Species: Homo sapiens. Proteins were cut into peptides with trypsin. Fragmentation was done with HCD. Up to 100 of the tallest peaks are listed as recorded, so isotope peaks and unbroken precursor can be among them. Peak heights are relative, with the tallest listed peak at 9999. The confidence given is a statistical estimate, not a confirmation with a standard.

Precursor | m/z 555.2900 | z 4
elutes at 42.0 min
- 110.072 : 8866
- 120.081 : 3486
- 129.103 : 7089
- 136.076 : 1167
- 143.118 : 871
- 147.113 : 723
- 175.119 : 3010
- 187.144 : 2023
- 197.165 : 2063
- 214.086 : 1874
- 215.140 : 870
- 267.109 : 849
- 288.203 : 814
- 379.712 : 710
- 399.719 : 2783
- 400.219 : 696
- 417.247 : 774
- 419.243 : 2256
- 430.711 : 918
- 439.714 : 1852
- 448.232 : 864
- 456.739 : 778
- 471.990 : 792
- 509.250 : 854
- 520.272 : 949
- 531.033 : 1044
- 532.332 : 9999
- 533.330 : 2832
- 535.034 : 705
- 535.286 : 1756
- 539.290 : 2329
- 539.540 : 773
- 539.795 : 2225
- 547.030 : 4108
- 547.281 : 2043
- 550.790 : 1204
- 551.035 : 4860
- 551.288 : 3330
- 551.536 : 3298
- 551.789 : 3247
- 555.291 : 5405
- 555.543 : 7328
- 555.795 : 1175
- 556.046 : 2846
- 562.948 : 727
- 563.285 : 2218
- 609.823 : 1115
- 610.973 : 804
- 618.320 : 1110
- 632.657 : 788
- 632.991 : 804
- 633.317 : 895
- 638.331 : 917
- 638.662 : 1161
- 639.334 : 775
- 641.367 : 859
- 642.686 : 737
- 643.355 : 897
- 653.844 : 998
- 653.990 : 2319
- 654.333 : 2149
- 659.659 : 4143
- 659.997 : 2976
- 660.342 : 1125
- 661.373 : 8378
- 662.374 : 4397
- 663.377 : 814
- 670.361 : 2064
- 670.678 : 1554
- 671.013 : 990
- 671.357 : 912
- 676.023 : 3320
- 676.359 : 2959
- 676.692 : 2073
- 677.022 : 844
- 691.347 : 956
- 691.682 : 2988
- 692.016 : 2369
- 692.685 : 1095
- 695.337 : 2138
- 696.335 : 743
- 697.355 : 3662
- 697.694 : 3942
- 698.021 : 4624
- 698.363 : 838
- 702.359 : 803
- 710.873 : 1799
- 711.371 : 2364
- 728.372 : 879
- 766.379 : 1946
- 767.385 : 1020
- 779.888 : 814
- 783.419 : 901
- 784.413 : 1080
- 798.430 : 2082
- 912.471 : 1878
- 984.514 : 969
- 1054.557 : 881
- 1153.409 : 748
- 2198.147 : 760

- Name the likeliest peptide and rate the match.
  KLEERFM[Oxidation]TLAANHELMLR - strong

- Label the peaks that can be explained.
  175.119 [y1] | 288.203 [y2] | 419.243 [y3] | 532.332 [y4] | 661.373 [y5] | 798.430 [y6] | 399.719 [y6^2] | 912.471 [y7] | 456.739 [y7^2] | 1054.557 [y9] | 659.659 [y16^3] | 697.355 [y17^3] | 618.320 [b10^2] | 653.844 [b11^2] | 710.873 [b12^2] | 562.948 [b14^3] | 643.355 [y5-18] | 448.232 [y7-17^2] | 609.823 [b10-17^2] | 702.359 [b12-17^2] | 539.290 [parent-64^4] | 550.790 [parent-18^4] | 551.035 [parent-17^4] | 555.291 [parent^4] | 187.144 [int. TL-28] | 215.140 [int. TL] | 267.109 [int. HE] | 110.072 [immonium H] | 120.081 [immonium F] | 400.219 [y6^2 13C] | 539.540 [parent-64^4 13C] | 551.288 [parent-17^4 13C] | 551.536 [parent-17^4 13C2] | 551.789 [parent-17^4 13C3] | 555.543 [parent^4 13C] | 555.795 [parent^4 13C2] | 556.046 [parent^4 13C3] | 659.997 [y16^3 13C] | 662.374 [y5 13C] | 663.377 [y5 13C2] | 697.694 [y17^3 13C] | 711.371 [b12^2 13C]

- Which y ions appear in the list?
  y1, y2, y3, y4, y5, y6, y7, y9, y16 and y17.

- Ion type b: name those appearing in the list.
  b10, b11, b12 and b14.

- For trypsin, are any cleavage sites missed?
  2: after K1 and R5.

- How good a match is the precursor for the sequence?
  By calculation the m/z is 555.2922, which means an error of -4.0 ppm.